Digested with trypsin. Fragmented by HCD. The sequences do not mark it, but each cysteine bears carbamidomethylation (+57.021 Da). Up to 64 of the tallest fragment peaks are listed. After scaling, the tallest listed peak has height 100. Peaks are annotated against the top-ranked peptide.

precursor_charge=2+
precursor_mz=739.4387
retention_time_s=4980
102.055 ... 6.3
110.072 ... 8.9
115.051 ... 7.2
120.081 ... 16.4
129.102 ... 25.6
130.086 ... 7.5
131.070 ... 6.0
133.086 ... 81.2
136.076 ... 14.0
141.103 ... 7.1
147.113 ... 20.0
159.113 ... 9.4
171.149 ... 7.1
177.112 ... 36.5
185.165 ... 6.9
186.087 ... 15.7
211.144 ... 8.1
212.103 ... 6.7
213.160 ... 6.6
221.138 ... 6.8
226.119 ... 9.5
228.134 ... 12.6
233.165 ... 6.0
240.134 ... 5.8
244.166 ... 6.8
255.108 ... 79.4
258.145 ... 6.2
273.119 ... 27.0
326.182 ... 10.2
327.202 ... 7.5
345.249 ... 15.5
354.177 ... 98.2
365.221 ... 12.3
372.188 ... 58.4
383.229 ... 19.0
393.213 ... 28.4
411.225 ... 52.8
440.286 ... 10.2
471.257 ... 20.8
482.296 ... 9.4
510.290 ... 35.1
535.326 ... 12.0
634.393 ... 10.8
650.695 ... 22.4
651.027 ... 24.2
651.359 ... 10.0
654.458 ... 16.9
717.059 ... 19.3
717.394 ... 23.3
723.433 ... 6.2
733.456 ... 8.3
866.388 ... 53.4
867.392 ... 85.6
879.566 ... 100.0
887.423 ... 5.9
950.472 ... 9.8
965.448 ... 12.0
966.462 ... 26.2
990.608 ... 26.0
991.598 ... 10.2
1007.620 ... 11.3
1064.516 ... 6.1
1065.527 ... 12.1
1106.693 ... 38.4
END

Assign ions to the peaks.
  147.113 y1
  345.249 y3
  654.458 y6
  879.566 y8
  440.286 y8++
  1007.620 y9
  1106.693 y10
  115.051 b1
  186.087 b2
  273.119 b3
  372.188 b4
  471.257 b5
  129.102 y1-H2O
  130.086 y1-NH3
  990.608 y9-NH3
  255.108 b3-H2O
  354.177 b4-H2O
  240.134 int(ASV-H2O)
  258.145 int(ASV)
  327.202 int(VVQ)
  535.326 int(PQPLV)
  634.393 int(PQPLVV)

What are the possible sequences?
[Carbamyl]-AASVVQPQPLVVVK
Probability: 99%

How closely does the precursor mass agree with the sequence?
Taking 739.4405 as the calculated m/z, the error equals -2.4 ppm.

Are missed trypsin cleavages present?
None.

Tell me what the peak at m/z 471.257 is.
The signal at m/z 471.257 is annotated b5: the first 5 residues (AASVV), charge 1+.